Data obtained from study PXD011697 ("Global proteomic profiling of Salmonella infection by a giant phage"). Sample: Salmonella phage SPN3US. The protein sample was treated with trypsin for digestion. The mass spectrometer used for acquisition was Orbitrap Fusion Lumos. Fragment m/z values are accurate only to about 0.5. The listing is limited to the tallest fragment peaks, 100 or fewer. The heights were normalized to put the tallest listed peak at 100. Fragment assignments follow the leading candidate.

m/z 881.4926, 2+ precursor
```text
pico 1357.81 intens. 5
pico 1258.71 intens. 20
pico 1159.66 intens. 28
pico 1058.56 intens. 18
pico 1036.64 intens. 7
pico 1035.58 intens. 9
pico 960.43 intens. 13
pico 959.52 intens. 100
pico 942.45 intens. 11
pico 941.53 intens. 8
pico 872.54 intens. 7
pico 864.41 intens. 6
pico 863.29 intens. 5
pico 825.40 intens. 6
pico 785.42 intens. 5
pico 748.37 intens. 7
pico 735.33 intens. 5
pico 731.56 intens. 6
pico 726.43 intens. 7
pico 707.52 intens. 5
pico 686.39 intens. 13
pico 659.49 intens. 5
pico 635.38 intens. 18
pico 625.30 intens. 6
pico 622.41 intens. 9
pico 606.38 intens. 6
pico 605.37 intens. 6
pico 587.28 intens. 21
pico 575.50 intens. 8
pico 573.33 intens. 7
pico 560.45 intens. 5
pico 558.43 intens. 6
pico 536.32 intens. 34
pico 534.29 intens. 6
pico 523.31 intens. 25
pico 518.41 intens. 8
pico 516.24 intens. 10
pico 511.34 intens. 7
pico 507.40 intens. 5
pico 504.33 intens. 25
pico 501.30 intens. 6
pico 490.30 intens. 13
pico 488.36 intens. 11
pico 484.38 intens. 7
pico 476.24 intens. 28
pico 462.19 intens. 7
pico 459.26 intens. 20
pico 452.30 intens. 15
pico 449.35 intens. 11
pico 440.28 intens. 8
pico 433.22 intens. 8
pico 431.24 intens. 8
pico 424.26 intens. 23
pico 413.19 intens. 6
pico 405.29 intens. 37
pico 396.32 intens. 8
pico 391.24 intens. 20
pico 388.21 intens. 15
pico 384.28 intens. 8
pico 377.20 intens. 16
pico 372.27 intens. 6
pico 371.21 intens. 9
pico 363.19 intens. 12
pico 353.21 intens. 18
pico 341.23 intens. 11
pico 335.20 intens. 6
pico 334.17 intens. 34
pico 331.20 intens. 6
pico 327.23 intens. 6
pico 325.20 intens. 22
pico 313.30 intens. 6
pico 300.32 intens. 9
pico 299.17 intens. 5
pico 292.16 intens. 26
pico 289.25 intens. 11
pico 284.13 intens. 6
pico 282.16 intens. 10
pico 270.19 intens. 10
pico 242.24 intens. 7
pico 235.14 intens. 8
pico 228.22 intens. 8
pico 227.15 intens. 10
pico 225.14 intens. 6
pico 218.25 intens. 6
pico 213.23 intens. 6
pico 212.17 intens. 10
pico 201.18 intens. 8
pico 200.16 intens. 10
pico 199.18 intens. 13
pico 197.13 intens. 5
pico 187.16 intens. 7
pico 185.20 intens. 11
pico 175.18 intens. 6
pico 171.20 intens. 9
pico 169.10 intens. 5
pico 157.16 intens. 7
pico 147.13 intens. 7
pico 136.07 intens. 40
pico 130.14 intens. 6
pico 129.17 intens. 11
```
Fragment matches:
129.17,y1-H2O
136.07,imm Y
147.13,y1
171.20,b2
334.17,b3
335.20,y3
377.20,a4
388.21,b4-NH3
405.29,b4
431.24,y4-H2O
449.35,y4
476.24,a5
504.33,b5
536.32,y5
575.50,a6
635.38,y6
686.39,b7-H2O
748.37,y7
785.42,b8-H2O
941.53,y9-H2O
959.52,y9
960.43,y9 M+1
1058.56,y10
1159.66,y11
1258.71,y12
1357.81,y13
Match: LGYAVVTVPNIVSNTSK
Conf.: secure
Precursor error: +1.9 ppm | Bonds covered: 13 of 16 | Precursor neutral mass: 1760.971 Da